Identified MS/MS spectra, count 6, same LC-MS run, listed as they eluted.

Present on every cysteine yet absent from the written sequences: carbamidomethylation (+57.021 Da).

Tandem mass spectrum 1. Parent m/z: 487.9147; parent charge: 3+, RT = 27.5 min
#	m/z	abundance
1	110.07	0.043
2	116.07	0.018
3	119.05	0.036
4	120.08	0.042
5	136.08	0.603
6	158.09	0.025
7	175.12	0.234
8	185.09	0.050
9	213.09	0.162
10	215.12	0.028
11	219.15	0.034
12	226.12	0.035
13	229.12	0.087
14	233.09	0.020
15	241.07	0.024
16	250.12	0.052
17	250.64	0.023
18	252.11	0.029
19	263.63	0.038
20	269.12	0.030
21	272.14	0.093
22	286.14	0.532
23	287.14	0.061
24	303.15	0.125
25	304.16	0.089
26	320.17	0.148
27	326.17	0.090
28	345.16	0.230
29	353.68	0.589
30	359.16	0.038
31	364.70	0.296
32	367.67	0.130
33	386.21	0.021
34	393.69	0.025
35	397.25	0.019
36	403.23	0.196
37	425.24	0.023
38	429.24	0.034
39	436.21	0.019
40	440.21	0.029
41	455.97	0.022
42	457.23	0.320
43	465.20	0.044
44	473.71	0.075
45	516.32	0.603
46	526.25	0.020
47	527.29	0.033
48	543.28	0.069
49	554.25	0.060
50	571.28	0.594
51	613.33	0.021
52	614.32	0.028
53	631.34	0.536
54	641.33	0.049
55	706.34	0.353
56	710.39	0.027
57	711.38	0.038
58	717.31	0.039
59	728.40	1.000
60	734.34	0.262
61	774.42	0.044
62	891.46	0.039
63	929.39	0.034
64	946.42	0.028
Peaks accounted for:
y1 +R 175.12
y2 +E 304.16
y3 +V 403.23
y4 +L 516.32
y5 +D 631.34
y6 +P 728.40
y6(2+) 364.70
y7 +Y 891.46
b2 +YR 320.17
b3 +H 457.23
b3(2+) 229.12
b4 +N 571.28
b4(2+) 286.14
b5 +Y 734.34
b5(2+) 367.67
b7 +PD 946.42
b7(2+) 473.71
y1-NH3 158.09
y2-NH3 287.14
y3-NH3 386.21
y5-H2O 613.33
y5-NH3 614.32
y6-H2O 710.39
y6-NH3 711.38
y10-NH3(2+) 641.33
b2-NH3 303.15
b3-NH3 440.21
b4-NH3 554.25
b5-NH3 717.31
b5-NH3(2+) 359.16
b7-NH3 929.39
b7-NH3(2+) 465.20
a3 429.24
a4 543.28
a5 706.34
PD-CO internal 185.09
PD internal 213.09
HN internal 252.11
PDL internal 326.17
PDLV internal 425.24
imm(H) 110.07
imm(Y) 136.08
Putative IDs: {"YRHNYPDLVER": "99%"}
Formula: C65H96N20O19; Protein's organism: Homo sapiens; Residues the ladder does not order: Y1-R2

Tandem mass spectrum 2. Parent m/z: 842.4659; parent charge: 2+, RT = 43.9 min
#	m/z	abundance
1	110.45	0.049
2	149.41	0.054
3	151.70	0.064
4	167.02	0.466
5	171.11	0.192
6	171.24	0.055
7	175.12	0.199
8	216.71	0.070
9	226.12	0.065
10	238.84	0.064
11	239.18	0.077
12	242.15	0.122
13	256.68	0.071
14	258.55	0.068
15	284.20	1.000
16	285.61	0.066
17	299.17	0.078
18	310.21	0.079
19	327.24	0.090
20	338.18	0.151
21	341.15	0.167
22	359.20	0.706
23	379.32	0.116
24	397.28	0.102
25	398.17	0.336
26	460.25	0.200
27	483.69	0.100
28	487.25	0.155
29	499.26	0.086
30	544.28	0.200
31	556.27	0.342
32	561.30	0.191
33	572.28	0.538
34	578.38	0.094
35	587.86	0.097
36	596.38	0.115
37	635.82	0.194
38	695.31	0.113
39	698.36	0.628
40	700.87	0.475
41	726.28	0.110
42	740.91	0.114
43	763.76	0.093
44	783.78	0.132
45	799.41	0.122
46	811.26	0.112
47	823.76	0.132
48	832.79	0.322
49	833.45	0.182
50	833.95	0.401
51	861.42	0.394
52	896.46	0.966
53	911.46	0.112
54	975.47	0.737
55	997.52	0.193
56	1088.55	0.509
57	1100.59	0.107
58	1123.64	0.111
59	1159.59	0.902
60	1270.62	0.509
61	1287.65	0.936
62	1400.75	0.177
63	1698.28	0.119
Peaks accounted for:
y1 +R 175.12
y3 +PS 359.20
y4 +T 460.25
y5 +T 561.30
y6 +H 698.36
y7 +Y 861.42
y8 +N 975.47
y9 +L 1088.55
y10 +A 1159.59
y11 +Q 1287.65
y12 +I 1400.75
y12(2+) 700.87
b2 +GL 171.11
b3 +I 284.20
b4 +I 397.28
b6 +QA 596.38
b10 1123.64
y5-NH3 544.28
y11-NH3 1270.62
y11-NH3(2+) 635.82
b6-H2O 578.38
precursor-H2O(2+) 833.45
precursor-NH3(2+) 833.95
IQ internal 242.15
ALN internal 299.17
Putative IDs: {"GLIIQALNYHTTPSR": "99%"}
Formula: C75H122N22O22; Protein's organism: Homo sapiens; Residues the ladder does not order: G1-L2, P13-S14

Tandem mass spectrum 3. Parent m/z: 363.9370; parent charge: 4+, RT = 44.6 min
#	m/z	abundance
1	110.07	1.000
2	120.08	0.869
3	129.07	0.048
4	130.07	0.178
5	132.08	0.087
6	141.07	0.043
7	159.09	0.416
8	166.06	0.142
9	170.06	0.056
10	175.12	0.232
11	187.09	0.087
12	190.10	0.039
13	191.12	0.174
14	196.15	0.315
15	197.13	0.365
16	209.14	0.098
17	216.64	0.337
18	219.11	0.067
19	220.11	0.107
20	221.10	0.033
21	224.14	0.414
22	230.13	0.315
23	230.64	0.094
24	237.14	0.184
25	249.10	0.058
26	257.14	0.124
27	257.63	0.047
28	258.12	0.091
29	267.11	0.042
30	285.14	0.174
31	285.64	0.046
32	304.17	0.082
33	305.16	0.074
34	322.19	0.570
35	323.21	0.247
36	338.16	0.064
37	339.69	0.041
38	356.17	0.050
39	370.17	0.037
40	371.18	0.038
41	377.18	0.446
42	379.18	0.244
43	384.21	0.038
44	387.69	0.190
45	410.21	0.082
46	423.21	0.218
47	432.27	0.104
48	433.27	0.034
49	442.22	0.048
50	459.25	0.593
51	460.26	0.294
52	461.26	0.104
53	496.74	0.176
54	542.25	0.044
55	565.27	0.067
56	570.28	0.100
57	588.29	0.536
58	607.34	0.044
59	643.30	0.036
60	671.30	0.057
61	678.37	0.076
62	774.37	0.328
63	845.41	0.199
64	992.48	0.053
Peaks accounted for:
y1 +R 175.12
y2 +F 322.19
y3 +H 459.25
y3(2+) 230.13
y4 +E 588.29
y5 +W 774.37
y5(2+) 387.69
y6 +A 845.41
y6(2+) 423.21
y7 +F 992.48
y7(2+) 496.74
y8(2+) +H 565.27
y8(3+) 377.18
y9(3+) +V 410.21
y2-NH3 305.16
y3-NH3 442.22
y4-H2O 570.28
y4-H2O(2+) 285.64
y5-NH3(2+) 379.18
a2 197.13
FA-CO internal 191.12
VH-CO internal 209.14
FA internal 219.11
VH internal 237.14
EH-H2O internal 249.10
HF-CO internal 257.14
AW internal 258.12
EH internal 267.11
HF internal 285.14
HFA internal 356.17
VHF internal 384.21
HFAW internal 542.25
imm(H) 110.07
imm(F) 120.08
imm(W) 159.09
Putative IDs: {"[Gln->pyro-Glu]-QLVHFAWEHFR": "99%"}
Formula: C71H93N19O15; Protein's organism: Homo sapiens; Residues the ladder does not order: Q1-L2

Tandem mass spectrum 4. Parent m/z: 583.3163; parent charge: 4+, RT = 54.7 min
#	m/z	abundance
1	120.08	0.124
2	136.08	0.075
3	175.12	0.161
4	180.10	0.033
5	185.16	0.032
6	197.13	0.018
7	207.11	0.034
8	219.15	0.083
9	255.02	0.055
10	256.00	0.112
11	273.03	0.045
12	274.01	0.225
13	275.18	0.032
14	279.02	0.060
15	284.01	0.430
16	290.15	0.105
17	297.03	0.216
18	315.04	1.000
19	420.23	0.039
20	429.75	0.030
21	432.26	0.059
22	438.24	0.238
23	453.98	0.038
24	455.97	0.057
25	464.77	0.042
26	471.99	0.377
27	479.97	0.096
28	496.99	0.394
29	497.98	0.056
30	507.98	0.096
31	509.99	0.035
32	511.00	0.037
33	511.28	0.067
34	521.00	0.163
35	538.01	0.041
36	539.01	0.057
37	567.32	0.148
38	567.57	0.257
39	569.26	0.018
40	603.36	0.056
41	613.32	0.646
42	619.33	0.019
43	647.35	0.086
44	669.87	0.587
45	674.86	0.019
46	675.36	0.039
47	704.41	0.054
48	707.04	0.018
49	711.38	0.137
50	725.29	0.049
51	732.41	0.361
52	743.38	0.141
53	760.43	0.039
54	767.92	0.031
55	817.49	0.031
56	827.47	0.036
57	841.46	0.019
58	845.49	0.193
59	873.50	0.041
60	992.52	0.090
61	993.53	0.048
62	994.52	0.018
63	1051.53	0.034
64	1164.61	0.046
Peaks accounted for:
y1 +R 175.12
y2 +D 290.15
y7(2+) 429.75
y8(2+) +Y 511.28
y10(2+) +GF 613.32
y11(2+) +L 669.87
y12(2+) +M[Oxidation] 743.38
b5 603.36
b6 +E 732.41
b7 +L 845.49
y7-NH3 841.46
y12-CH4SO(2+) 711.38
b7-H2O 827.47
a2 185.16
a6 704.41
a7 817.49
precursor-CH4SO(4+) 567.32
imm(F) 120.08
imm(Y) 136.08
precursor-CH4SO(4+) 13C 567.57
Putative IDs: {"LVRAYELM[Oxidation]LGFYGIRLEDR": "99%"}
Formula: C106H168N28O29S; Protein's organism: Homo sapiens; Residues the ladder does not order: L1-Y5, G10-F11, G13-E17

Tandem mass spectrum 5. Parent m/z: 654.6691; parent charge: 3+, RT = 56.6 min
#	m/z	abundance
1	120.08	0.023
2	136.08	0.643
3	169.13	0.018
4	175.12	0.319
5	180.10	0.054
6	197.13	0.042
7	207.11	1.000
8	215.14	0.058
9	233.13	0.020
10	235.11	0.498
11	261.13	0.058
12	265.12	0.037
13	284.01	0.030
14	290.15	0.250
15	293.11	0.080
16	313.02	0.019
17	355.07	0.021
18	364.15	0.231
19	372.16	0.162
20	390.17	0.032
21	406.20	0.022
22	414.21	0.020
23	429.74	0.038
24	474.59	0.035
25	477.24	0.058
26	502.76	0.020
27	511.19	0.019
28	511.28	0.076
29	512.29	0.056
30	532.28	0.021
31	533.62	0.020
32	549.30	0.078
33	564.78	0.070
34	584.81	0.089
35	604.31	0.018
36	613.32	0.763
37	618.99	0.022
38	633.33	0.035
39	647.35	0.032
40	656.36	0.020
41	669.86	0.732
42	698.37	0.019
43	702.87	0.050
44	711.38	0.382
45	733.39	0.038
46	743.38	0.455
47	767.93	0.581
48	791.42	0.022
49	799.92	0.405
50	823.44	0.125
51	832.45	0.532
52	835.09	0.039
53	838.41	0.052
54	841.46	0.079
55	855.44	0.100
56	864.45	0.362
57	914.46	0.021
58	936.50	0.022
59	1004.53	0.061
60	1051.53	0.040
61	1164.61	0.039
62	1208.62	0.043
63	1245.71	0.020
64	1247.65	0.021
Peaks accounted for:
y1 +R 175.12
y2 +D 290.15
y4 +LE 532.28
y7(2+) +GIR 429.74
y8(2+) +Y 511.28
y9(2+) +F 584.81
y10(2+) +G 613.32
y11(2+) +L 669.86
y12(2+) +M[Oxidation] 743.38
y13(2+) +L 799.92
y13(3+) 533.62
y14(2+) +E 864.45
b2 +AY 235.11
b3 +E 364.15
b4 +L 477.24
y7-NH3 841.46
y8-NH3 1004.53
y8-NH3(2+) 502.76
y10-NH3 1208.62
y10-H2O(2+) 604.31
y12-CH4SO(2+) 711.38
y13-CH4SO(2+) 767.93
y13-NH3(2+) 791.42
y14-CH4SO(2+) 832.45
y14-H2O(2+) 855.44
a2 207.11
precursor-CH4SO(3+) 633.33
LM[Oxidation]-CO internal 233.13
LM[Oxidation] internal 261.13
YE-CO internal 265.12
YE internal 293.11
YEL internal 406.20
imm(F) 120.08
imm(Y) 136.08
Putative IDs: {"AYELM[Oxidation]LGFYGIRLEDR": "99%"}
Formula: C89H136N22O26S; Protein's organism: Homo sapiens; Residues the ladder does not order: A1-Y2, G10-R12, L13-E14

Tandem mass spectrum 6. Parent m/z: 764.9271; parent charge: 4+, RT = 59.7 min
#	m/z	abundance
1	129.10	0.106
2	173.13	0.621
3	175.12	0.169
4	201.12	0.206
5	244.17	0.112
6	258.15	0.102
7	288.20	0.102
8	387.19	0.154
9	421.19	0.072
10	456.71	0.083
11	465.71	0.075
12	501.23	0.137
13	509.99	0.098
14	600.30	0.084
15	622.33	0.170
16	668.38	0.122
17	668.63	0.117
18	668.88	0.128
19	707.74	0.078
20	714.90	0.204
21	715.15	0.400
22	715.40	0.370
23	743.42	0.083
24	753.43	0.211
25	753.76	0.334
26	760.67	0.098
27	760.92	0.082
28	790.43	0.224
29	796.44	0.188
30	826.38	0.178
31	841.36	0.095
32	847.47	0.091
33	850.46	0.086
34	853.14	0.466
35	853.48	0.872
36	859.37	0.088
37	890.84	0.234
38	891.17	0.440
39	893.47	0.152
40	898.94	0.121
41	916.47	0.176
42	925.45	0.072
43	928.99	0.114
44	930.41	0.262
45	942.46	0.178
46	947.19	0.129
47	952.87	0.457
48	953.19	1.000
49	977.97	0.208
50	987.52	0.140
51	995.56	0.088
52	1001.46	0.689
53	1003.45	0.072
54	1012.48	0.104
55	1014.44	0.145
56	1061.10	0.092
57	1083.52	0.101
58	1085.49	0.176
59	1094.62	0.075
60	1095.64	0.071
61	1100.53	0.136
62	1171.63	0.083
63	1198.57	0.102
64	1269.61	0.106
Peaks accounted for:
y1 +R 175.12
y17(2+) 1061.10
y17(3+) 707.74
y18(3+) +H 753.43
y19(3+) +E 796.44
y21(3+) +GL 853.14
y22(3+) +L 890.84
y24(3+) +GE 952.87
y24(4+) 714.90
b2 +SL 201.12
b3 +G 258.15
b4 +E 387.19
a2 173.13
precursor-NH3(4+) 760.67
y24(4+) 13C 715.15
y24(4+) 13C2 715.40
y18(3+) 13C 753.76
precursor-NH3(4+) 13C 760.92
y21(3+) 13C 853.48
y22(3+) 13C 891.17
y24(3+) 13C 953.19
Putative IDs: {"SLGELGLEHFQAPLVRFFLEETLVRR": "90%"}
Formula: C141H222N38O38; Protein's organism: Homo sapiens; Residues the ladder does not order: S1-L2, G6-L7, F10-R25
Likely co-fragmented peptide: LLAVGGLGAGGEVLASVEMYDLR (3+, m/z 764.08): y2 288.20, y6 826.38, y7 925.45, b12 995.56, y8 1012.48, y9 1083.52, b13 1094.62

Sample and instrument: Organism of origin: Homo sapiens. Digestion protease: trypsin. Fragmentation | HCD.